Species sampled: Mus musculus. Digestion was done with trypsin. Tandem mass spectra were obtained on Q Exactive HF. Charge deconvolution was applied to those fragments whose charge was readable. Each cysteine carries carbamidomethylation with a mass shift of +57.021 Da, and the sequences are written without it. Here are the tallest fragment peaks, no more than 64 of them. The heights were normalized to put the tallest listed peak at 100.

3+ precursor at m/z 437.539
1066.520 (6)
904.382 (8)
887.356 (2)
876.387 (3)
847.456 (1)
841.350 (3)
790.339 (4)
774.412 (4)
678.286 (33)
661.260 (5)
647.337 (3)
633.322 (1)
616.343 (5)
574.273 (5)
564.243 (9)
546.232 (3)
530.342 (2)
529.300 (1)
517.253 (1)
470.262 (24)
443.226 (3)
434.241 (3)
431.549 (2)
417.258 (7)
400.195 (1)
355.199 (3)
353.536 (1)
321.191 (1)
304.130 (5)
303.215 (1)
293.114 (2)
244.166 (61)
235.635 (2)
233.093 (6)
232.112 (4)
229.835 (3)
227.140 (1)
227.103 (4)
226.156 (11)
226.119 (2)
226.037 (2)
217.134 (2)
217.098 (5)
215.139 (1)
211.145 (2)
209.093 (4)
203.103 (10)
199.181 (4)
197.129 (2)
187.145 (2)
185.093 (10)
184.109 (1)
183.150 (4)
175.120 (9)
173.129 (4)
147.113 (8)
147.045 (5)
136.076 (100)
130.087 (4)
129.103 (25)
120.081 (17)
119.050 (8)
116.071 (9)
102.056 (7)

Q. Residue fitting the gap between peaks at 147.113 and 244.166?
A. The distance between the peaks is 97.053, which fits the residue mass of proline (P), 97.053.

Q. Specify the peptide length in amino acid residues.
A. It contains 10 residues.

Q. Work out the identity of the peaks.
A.
* 102.06 = E immonium
* 129.10 = y1-H2O
* 130.09 = y1-NH3
* 136.08 = Y immonium
* 147.11 = y1
* 209.09 = internal PE-H2O
* 226.16 = y2-H2O
* 227.10 = internal PE
* 227.14 = y2-NH3
* 235.64 = y4++
* 244.17 = y2
* 355.20 = y3-H2O
* 400.20 = internal NER
* 470.26 = y4
* 517.25 = y8++
* 546.23 = b4-NH3
* 564.24 = internal ERYD
* 574.27 = y9++
* 841.35 = b6

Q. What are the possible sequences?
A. YNERYDPEPK (high)